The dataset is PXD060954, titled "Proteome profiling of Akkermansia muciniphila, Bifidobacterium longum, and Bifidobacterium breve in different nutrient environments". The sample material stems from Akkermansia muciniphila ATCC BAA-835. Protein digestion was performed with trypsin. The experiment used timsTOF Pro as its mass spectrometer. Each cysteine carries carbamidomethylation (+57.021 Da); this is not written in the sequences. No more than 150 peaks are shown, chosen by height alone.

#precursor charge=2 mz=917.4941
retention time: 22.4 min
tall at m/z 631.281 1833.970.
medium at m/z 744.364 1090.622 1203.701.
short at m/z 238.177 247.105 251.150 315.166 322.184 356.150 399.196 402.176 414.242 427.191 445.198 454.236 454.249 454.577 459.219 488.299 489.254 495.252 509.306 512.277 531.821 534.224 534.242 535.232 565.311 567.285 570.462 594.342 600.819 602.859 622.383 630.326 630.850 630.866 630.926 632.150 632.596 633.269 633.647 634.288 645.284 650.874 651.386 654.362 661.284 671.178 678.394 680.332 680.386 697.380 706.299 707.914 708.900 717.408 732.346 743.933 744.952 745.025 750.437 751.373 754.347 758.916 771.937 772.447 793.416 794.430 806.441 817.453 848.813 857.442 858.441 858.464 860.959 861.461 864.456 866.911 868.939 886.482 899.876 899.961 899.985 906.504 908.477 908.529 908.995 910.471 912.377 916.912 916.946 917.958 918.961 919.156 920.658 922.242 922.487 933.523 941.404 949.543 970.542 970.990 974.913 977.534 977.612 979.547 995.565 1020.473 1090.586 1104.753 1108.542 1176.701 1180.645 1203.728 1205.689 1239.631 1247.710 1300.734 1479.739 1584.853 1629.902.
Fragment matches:
y6 534.224
y7 631.281
y8 744.364
y9 857.442
y10 970.542
y17^2 860.959
b2 251.150
b3 322.184
b5 565.311
b6 678.394
b7 793.416
b8 864.456
b9 977.534
b10 1090.622
b11 1203.701
b12 1300.734
b12^2 650.874
b14^2 707.914
b16^2 771.937
b17 1629.902
y4-H2O 402.176
b17-H2O^2 806.441
a9 949.543
p-H2O^2 908.477
p-NH3^2 908.995
p 1833.970
int. ADK 315.166
int. PGGAGS 427.191
y17^2+i 861.461
Hits:
  LHADKLDALILPGGAGSW: 99%
Error: -2.6 ppm
Explained intensity: 68%
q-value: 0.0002
Organism: Akkermansia muciniphila
Measured neutral mass: 1832.974 Da
Order taken from the database: D4-K5, A15-G16